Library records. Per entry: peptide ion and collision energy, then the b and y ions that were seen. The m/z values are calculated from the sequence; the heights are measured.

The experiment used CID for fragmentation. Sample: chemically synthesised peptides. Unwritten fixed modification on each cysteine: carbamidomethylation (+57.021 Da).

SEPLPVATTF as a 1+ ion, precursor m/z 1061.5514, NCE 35
314.13	1	b3
368.18	1	y3
427.22	2	b4
439.22	1	y4
524.27	1	b5
538.29	1	y5
623.34	13	b6
635.34	97	y6
694.38	17	b7
748.42	1	y7
795.42	24	b8
845.48	100	y8
896.47	29	b9
974.52	1	y9

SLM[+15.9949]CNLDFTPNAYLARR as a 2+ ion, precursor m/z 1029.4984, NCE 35
331.22	1	y2
402.26	1	y3
480.77	1	y8++
508.19	1	b4
515.34	1	y4
531.30	1	y9++
604.83	5	y10++
622.23	1	b5
662.34	1	y11++
678.40	1	y5
735.32	1	b6
749.44	1	y6
775.91	1	y13++
850.34	1	b7
855.92	1	y14++
863.48	1	y7
929.44	1	y15++
942.44	1	b16++
960.54	1	y8
997.41	100	b8
1061.59	1	y9
1098.46	1	b9
1195.51	1	b10
1208.65	9	y10
1309.56	1	b11
1323.68	1	y11
1380.59	1	b12
1436.76	1	y12
1543.66	1	b13
1550.81	1	y13
1656.74	1	b14
1710.84	1	y14
1727.78	1	b15
1883.88	1	b16

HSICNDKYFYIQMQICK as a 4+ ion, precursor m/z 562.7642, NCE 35
169.59	1	b3++
225.10	1	b2
274.65	2	y4++
307.14	5	y2
338.18	1	b3
340.15	7	b8+++
340.17	7	y5++
364.15	1	b6++
389.17	3	b9+++
404.20	13	y6++
420.23	11	y3
428.19	2	b7++
443.53	7	b10+++
460.74	4	y7++
481.22	30	b11+++
498.21	2	b4
507.92	1	y11+++
509.72	3	b8++
523.91	12	b12+++
542.27	7	y8++
546.27	12	y12+++
548.29	26	y4
567.59	2	b13+++
583.26	11	b9++
584.28	4	y13+++
610.28	5	b14+++
612.26	6	b5
647.97	13	b15+++
664.79	100	b10++
675.32	2	y15+++
679.33	32	y5
697.34	2	y10++
701.31	7	b16+++
704.33	3	y16+++
721.33	39	b11++
727.28	3	b6
761.38	2	y11++
785.36	42	b12++
807.39	21	y6
850.88	1	b13++
855.38	1	b7
914.91	4	b14++
920.47	2	y7
971.45	4	b15++
1012.48	1	y15++
1051.47	1	b16++
1083.53	1	y8